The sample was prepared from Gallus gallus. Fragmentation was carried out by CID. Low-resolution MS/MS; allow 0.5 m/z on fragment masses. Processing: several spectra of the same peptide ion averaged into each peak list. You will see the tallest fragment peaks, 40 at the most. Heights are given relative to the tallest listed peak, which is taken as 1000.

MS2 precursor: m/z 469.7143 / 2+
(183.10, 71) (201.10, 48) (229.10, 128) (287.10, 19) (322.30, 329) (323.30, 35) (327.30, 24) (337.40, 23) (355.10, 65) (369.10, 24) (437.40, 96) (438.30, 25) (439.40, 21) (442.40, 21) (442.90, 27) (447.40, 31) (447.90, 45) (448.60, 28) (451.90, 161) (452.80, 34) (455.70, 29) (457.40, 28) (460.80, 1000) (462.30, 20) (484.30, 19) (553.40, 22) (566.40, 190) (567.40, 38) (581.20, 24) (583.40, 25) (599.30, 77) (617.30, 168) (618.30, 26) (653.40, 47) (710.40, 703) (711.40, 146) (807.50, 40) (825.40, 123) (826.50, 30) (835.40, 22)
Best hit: LDGSEDFR
Estimated confidence: 99%
PTMs: none | Monoisotopic mass: 937.4141 Da | Bond coverage: 6 of 7 | Stretches of unproven order: F7-R8
Interpreted peaks:
  322.30 y2
  437.40 y3
  566.40 y4
  653.40 y5
  327.30 y5++
  710.40 y6
  825.40 y7
  229.10 b2
  617.30 b6
  807.50 y7-H2O
  484.30 b5-H2O
  599.30 b6-H2O
  460.80 precursor-H2O++
  438.30 y3 iso1
  567.40 y4 iso1
  618.30 b6 iso1
  711.40 y6 iso1
  826.50 y7 iso1